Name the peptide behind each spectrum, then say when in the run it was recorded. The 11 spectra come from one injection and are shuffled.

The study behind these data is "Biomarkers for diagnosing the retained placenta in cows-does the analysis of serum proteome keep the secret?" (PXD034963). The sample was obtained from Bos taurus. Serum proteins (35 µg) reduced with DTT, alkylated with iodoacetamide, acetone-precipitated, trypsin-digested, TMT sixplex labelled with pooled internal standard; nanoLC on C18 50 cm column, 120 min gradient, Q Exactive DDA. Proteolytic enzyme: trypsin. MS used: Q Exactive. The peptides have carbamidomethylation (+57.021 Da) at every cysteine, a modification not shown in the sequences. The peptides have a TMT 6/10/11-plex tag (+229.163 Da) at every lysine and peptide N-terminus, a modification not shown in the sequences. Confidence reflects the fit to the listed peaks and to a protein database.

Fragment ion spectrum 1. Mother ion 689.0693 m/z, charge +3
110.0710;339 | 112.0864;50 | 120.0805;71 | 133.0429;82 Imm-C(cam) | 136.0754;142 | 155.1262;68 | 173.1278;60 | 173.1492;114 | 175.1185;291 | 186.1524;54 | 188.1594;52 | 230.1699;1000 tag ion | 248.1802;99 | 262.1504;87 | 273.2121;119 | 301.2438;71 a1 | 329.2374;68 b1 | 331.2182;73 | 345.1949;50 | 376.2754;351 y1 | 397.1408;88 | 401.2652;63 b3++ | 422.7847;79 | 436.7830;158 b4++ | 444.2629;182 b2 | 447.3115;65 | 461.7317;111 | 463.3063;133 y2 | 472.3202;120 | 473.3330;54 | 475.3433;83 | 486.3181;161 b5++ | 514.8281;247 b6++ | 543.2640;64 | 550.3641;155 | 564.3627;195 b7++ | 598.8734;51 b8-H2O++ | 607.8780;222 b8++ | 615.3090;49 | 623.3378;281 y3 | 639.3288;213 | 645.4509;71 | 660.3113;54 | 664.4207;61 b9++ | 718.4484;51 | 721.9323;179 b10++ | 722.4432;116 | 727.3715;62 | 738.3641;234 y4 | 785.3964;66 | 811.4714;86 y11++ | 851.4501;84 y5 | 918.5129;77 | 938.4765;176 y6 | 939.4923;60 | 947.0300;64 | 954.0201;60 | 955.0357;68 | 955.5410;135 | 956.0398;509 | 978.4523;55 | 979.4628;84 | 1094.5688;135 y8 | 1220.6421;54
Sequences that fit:
* VDKAVGVSIDCSK [very high]
RT: 64.8 min

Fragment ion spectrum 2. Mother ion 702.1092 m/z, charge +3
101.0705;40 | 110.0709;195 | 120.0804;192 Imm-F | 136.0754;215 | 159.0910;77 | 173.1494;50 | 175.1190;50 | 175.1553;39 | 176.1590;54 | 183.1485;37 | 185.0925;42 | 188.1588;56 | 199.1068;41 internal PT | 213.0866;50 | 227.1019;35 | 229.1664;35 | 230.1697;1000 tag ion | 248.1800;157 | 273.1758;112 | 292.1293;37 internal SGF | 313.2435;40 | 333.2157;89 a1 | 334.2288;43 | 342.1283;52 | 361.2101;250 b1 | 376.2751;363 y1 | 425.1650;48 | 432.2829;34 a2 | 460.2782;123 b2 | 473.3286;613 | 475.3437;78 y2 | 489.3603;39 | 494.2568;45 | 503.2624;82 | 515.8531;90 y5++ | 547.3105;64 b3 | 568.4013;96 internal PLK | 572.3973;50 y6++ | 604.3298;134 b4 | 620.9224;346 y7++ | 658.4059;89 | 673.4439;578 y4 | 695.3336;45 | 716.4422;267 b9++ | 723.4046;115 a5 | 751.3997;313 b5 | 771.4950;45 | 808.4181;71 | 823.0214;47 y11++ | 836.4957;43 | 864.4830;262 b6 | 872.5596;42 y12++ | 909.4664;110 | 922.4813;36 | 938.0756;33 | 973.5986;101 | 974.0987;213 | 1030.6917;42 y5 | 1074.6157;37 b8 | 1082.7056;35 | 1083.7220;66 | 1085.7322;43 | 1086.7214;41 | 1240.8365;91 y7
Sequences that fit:
* MVSGFIPLKPTVK [very high]
RT: 81.6 min

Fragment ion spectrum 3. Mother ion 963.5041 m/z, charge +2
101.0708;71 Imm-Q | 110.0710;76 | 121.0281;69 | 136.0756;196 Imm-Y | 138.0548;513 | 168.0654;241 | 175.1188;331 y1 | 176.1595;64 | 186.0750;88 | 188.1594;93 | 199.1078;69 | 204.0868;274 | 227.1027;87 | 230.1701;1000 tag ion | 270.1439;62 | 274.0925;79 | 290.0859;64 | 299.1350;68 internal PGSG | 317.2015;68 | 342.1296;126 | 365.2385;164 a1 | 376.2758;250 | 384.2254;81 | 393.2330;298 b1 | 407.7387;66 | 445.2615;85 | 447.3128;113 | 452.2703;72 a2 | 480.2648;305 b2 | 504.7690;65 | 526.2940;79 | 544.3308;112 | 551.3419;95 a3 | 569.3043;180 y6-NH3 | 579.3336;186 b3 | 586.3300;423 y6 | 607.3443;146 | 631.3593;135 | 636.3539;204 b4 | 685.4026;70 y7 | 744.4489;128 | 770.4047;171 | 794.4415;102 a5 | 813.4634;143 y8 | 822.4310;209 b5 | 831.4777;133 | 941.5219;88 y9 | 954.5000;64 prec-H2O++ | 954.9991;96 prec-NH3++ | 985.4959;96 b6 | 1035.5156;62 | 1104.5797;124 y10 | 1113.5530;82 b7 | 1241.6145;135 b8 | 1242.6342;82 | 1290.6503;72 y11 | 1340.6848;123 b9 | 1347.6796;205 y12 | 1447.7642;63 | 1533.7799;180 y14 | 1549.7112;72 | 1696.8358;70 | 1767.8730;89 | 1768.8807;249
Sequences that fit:
* YSVGWYQQVPGSGLR [very high]
RT: 80.4 min

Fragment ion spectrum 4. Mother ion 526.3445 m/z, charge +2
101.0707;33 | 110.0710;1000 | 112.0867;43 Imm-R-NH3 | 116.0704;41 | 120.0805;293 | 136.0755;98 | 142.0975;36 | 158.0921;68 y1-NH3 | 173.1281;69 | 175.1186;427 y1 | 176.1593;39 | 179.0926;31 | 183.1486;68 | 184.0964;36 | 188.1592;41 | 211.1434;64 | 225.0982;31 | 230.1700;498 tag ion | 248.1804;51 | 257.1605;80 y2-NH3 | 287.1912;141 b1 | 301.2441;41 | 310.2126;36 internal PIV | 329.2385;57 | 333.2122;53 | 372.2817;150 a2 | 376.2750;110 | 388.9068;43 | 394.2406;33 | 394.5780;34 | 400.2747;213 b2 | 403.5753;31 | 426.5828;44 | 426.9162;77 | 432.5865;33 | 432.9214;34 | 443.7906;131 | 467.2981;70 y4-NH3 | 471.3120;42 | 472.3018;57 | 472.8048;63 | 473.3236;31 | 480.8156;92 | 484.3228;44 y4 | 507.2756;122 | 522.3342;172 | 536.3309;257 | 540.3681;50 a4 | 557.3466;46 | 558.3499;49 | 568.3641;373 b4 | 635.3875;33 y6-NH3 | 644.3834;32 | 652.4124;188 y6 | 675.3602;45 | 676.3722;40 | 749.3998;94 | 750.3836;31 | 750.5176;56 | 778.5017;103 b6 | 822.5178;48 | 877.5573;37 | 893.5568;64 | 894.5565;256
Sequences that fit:
* GLPAPIVR [very high]
RT: 65.0 min

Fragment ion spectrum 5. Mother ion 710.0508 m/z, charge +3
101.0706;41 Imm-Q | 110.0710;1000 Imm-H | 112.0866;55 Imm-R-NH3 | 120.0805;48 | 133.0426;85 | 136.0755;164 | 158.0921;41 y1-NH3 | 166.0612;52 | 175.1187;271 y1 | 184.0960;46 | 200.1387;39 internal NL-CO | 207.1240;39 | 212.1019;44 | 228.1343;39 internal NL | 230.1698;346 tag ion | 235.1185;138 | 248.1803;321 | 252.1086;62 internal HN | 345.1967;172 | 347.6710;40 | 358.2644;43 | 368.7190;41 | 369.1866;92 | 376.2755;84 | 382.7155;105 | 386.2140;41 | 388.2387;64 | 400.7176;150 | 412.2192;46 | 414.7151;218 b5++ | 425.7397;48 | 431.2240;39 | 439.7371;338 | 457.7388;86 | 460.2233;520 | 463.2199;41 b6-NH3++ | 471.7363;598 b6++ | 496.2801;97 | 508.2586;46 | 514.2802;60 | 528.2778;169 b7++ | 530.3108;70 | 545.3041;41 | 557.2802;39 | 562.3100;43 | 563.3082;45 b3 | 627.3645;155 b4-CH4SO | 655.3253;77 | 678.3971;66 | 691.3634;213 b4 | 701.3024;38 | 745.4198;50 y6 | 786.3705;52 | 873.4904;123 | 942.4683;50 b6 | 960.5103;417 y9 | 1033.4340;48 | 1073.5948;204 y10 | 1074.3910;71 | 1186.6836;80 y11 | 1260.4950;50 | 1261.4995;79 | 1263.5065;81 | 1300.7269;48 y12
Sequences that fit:
* M[Oxidation]VSQHNLISGATLINER [very high]
RT: 65.4 min

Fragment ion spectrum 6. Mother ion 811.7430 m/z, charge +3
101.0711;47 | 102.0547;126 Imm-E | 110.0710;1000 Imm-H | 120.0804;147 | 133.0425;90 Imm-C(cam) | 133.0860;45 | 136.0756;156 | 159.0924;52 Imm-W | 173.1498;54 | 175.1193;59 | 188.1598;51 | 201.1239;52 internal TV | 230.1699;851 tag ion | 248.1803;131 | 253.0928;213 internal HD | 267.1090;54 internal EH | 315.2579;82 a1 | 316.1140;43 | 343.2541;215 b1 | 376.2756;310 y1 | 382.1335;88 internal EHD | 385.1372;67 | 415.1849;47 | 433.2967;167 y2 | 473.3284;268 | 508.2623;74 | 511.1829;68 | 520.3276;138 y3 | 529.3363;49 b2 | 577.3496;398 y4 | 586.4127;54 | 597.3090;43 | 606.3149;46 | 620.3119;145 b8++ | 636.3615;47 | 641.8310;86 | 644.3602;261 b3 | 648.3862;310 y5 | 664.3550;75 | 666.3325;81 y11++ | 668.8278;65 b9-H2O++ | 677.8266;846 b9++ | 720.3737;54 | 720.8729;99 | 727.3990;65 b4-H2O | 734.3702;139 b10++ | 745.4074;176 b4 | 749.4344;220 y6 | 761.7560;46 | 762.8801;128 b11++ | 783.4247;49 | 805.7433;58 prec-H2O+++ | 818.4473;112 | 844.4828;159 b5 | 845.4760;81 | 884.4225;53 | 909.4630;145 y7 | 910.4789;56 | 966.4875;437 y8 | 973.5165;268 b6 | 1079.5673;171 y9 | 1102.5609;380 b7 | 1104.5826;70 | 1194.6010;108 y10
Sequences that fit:
* IWDTVEEHDIGCTAGSGK [very high]
RT: 75.0 min

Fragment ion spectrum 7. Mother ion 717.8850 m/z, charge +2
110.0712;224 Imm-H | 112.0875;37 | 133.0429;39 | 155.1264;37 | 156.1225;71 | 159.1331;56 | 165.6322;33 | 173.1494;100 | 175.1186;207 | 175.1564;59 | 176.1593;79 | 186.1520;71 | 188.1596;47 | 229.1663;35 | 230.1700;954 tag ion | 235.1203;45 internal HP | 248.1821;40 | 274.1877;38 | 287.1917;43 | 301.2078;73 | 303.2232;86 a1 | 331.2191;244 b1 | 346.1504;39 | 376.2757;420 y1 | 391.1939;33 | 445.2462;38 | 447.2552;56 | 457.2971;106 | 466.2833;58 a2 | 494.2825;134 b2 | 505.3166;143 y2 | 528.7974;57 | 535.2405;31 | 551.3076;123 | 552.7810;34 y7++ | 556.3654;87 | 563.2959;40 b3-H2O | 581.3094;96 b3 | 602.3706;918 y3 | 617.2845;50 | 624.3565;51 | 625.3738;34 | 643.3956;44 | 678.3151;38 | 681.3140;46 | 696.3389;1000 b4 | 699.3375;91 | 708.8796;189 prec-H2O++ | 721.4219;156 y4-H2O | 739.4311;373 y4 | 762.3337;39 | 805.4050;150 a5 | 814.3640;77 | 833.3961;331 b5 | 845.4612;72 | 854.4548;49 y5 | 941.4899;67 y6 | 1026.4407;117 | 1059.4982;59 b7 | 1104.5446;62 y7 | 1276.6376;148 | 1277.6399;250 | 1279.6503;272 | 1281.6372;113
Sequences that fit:
* TYSDHPEK [very high]
RT: 41.2 min

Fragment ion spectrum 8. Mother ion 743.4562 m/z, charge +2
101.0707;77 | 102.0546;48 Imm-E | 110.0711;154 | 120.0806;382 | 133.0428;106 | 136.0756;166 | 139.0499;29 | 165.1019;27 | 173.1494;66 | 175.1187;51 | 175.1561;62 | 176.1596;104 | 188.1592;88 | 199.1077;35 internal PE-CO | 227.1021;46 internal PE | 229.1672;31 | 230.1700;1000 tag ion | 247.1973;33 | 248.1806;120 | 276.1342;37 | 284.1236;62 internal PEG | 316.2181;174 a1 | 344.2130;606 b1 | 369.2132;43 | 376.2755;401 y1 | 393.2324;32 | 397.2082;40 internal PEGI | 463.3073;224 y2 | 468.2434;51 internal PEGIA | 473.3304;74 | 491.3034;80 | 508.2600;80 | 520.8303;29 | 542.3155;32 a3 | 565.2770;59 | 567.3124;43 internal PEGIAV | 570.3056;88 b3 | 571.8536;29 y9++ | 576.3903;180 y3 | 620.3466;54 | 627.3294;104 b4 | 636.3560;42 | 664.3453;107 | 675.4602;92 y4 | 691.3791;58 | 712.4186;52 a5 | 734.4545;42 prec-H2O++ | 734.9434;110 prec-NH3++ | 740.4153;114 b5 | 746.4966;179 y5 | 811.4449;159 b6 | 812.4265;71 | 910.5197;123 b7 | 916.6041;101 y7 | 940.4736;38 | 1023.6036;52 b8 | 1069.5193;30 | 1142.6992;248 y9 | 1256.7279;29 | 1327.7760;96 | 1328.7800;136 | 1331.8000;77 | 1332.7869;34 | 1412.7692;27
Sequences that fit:
* NPEGIAVISK [very high]
RT: 68.7 min

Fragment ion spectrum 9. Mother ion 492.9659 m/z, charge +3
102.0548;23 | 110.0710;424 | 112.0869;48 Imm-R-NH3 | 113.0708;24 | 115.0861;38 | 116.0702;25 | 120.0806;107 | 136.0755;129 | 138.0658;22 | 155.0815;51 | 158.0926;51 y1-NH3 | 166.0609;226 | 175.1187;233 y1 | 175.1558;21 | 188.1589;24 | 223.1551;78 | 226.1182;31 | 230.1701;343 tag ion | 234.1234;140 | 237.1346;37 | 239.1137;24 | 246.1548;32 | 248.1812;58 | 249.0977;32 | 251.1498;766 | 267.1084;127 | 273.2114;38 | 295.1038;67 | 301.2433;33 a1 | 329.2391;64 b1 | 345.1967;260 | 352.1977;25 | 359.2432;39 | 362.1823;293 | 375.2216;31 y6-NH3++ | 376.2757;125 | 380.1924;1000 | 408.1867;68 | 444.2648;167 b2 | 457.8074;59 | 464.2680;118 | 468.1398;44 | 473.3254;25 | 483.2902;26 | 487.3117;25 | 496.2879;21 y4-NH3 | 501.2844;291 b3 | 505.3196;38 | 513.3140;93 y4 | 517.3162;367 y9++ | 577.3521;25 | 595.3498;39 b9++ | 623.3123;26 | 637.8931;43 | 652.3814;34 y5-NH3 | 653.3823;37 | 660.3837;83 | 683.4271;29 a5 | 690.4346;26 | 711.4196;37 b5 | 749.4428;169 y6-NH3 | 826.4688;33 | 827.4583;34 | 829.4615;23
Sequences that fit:
* VDGPLPRPQLR [very high]
RT: 59.3 min

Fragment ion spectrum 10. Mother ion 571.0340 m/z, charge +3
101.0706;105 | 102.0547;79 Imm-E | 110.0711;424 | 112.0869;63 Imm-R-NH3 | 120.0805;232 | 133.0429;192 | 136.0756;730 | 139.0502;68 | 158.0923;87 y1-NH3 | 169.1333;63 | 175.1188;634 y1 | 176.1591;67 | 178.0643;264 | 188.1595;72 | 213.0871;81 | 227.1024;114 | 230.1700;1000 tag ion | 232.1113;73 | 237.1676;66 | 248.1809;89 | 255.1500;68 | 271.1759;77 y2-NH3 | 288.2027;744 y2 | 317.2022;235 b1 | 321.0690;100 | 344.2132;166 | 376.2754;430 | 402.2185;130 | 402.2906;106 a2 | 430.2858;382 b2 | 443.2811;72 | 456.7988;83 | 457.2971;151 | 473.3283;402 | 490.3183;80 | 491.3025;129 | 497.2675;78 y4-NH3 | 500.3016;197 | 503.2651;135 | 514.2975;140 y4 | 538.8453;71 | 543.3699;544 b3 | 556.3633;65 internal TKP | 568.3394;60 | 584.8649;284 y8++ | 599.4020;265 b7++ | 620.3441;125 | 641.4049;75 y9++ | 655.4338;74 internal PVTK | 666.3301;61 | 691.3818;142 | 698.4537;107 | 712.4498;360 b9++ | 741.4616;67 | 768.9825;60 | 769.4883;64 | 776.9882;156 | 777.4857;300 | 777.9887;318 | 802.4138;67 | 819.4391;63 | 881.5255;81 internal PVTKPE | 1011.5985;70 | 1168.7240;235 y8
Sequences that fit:
* SLLPVTKPEIR [very high]
RT: 70.6 min

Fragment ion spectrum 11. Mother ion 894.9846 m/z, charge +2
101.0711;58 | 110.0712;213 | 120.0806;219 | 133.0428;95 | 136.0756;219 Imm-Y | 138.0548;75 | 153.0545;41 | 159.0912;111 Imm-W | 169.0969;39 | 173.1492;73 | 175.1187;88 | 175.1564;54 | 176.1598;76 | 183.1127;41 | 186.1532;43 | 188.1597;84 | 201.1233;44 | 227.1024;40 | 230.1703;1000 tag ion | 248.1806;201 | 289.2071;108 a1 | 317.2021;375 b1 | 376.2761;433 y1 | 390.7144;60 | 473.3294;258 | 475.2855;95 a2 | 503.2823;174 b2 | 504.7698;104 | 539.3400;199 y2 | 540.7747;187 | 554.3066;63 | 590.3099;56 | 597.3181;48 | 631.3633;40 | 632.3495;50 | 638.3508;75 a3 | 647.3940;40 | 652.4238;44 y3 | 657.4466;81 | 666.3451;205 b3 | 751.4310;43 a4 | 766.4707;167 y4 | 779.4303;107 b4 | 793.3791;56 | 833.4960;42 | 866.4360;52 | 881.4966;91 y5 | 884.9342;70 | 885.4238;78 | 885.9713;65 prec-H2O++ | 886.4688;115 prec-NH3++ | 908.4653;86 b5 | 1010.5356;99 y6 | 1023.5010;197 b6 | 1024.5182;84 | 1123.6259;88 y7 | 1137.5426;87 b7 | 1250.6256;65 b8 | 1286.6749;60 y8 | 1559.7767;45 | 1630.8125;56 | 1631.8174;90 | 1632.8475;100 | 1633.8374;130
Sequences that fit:
* SWYIEDNIYK [very high]
RT: 84.0 min